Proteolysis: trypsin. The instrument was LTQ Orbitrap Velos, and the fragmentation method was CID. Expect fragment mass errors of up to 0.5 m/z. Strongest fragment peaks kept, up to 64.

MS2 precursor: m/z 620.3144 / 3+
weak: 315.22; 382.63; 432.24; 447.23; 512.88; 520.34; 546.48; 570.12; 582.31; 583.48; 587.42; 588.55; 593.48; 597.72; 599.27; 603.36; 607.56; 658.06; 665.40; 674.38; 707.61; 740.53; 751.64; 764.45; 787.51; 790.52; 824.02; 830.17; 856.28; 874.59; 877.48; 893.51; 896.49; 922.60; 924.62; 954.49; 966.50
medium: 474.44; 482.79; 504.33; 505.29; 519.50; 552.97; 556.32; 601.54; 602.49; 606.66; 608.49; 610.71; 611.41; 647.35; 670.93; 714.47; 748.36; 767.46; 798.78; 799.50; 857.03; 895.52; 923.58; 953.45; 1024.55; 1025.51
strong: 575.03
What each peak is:
m/z 432.24: y4
m/z 519.50: y5 +S
m/z 647.35: y6 +Q
m/z 748.36: y7 +T
m/z 895.52: y8 +F
m/z 966.50: y9 +A
m/z 601.54: y17+++
m/z 665.40: b7
m/z 764.45: b8 +V
m/z 893.51: b9 +E
m/z 447.23: b9++
m/z 482.79: b10++ +A
m/z 556.32: b11++ +F
m/z 670.93: b13++ +TQ
m/z 714.47: b14++ +S
m/z 799.50: b16++ +GI
m/z 857.03: b17++ +D
m/z 877.48: y8-H2O
m/z 597.72: y11++ or b12-H2O++
m/z 520.34: y5 isotope
m/z 896.49: y8 isotope
Top hit: GHITGQAVEAFTQSGIDK
Conf.: 0.99
Mods: none
Elemental formula: C80H127N23O28
Intensity explained: 32%
Precursor neutral mass: 1857.921 Da
Order taken from the database: H2-A7, G15-I16